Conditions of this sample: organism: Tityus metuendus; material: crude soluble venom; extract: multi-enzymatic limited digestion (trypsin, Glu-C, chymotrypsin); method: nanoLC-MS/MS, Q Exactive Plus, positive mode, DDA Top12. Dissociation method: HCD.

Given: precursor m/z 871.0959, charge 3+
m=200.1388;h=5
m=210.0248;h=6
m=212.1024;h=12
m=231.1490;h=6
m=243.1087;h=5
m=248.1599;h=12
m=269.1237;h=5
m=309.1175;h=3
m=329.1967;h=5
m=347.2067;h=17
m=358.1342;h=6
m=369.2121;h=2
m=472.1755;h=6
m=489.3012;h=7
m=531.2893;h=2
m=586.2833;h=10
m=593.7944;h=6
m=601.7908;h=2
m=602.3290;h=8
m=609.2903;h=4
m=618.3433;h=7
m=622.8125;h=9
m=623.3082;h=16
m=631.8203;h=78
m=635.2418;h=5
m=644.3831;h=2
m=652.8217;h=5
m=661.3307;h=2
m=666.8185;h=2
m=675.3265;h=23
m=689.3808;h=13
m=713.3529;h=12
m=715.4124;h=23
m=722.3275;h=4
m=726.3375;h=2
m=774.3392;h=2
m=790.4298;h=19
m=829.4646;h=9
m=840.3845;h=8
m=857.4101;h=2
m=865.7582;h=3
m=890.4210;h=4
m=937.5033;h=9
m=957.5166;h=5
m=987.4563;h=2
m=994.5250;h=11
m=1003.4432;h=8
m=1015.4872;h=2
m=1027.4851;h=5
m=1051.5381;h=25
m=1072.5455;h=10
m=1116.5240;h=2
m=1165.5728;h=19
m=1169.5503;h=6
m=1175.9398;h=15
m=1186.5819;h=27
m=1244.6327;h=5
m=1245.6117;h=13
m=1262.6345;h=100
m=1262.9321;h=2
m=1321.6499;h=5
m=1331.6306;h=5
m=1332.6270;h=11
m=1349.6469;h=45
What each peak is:
248.1599 y2
489.3012 y4
618.3433 y5
689.3808 y6
790.4298 y7
937.5033 y8
994.5250 y9
1051.5381 y10
1165.5728 y11
1262.6345 y12
631.8203 y12 2+
713.3529 y13 2+
200.1388 b2
347.2067 b3
531.2893 b5
602.3290 b6
715.4124 b7
957.5166 b9
1072.5455 b10
1186.5819 b11
593.7944 b11 2+
1349.6469 b12
675.3265 b12 2+
1244.6327 y12-H2O
1245.6117 y12-NH3
622.8125 y12-H2O 2+
623.3082 y12-NH3 2+
329.1967 b3-H2O
1169.5503 b11-NH3
1331.6306 b12-H2O
1332.6270 b12-NH3
666.8185 b12-NH3 2+
1321.6499 a12
212.1024 int PN
243.1087 int NQ
269.1237 int PNG
358.1342 int NQD
369.2121 int PSAI
472.1755 int NQDN
Proposed peptide: KAFPSAINQDNYPNGGFTAEQITK
Match probability: 99%
Modifications: none; Calculated mass: 2610.2714 Da; Mass error: -2.1 ppm; Share of listed intensity explained: 84%; Bonds covered: 18 of 23; Order not fixed by the main ion series: K1-A2, P4-S5, N8-Q9, Q21-I22, T23-K24